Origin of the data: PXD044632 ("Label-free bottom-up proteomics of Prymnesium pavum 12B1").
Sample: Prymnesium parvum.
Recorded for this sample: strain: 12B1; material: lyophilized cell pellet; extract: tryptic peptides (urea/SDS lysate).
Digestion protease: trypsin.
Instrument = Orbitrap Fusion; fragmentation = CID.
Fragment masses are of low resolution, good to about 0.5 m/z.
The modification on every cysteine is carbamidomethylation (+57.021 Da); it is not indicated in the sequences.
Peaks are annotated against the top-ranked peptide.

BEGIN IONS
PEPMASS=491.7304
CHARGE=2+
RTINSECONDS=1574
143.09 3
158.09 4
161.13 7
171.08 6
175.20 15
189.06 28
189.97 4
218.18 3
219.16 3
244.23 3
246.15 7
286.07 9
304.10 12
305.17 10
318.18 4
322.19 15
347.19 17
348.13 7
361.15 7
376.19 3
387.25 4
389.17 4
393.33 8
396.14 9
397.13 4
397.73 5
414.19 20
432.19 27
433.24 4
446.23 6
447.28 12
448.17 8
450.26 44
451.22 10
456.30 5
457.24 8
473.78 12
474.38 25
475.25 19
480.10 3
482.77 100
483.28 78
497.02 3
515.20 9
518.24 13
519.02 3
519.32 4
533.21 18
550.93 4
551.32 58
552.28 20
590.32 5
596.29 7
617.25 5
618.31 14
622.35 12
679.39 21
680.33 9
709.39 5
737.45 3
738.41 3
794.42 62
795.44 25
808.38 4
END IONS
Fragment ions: 175.20 is y1 +R | 322.19 is y2 +F | 393.33 is y3 +A | 450.26 is y4 +G | 551.32 is y5 +T | 622.35 is y6 +A | 679.39 is y7 +G | 794.42 is y8 +D | 397.73 is y8++ | 189.06 is b2 +ST | 304.10 is b3 +D | 361.15 is b4 +G | 432.19 is b5 +A | 533.21 is b6 +T | 590.32 is b7 +G | 808.38 is b9 +AF | 158.09 is y1-NH3 | 376.19 is y3-NH3 | 171.08 is b2-H2O | 286.07 is b3-H2O | 414.19 is b5-H2O | 515.20 is b6-H2O | 161.13 is a2 | 482.77 is p-H2O++ | 451.22 is y4 isotope | 552.28 is y5 isotope | 680.33 is y7 isotope | 795.44 is y8 isotope
Candidate peptides:
#1 STDGATGAFR (confidence 0.99)
Molecular formula: C40H63N13O16; Theoretical neutral mass: 981.4516 Da; Precursor error: -5.4 ppm; Backbone bonds with an ion: 8 of 9; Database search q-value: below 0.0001